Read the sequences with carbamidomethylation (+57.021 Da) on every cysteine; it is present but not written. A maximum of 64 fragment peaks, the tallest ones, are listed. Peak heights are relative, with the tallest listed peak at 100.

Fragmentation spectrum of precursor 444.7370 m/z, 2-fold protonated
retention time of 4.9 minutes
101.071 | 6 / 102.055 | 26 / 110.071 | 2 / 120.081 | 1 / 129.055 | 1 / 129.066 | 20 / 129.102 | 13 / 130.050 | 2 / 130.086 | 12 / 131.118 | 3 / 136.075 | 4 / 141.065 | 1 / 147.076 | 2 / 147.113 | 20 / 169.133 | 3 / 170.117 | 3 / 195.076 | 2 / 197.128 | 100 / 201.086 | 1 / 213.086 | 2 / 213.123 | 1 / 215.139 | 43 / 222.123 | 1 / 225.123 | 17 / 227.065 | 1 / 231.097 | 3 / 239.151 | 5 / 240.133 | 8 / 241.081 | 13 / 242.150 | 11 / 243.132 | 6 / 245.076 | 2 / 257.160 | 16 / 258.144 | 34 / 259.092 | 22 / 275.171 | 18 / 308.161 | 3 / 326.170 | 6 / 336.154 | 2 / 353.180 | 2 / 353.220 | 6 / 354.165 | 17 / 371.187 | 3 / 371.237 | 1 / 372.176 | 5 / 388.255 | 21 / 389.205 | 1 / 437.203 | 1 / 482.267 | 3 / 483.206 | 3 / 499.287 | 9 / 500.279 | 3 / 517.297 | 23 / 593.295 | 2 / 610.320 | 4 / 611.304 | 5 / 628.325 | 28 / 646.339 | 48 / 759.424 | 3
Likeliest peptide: EIEELQK
Confidence: confident, 99%
Not ruled out: none close
Mods: none
Explained intensity: 67%
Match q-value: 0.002
Residues the ladder does not order: none
Ions assigned: 147.113 y1 +K, 275.171 y2 +Q, 388.255 y3 +L, 517.297 y4 +E, 646.339 y5 +E, 759.424 y6 +I, 243.132 b2 +EI, 372.176 b3 +E, 129.102 y1-H2O, 130.086 y1-NH3, 257.160 y2-H2O, 258.144 y2-NH3, 499.287 y4-H2O, 628.325 y5-H2O, 225.123 b2-H2O, 354.165 b3-H2O, 483.206 b4-H2O, 102.055 a1, 215.139 a2, 231.097 int. EE-CO, 241.081 int. EE-H2O, 242.150 int. LQ, 259.092 int. EE, 101.071 imm. Q

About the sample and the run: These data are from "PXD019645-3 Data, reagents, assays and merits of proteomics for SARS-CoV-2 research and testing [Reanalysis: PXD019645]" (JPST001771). The peptides result from digestion with trypsin. Acquisition was done on Orbitrap Fusion Lumos.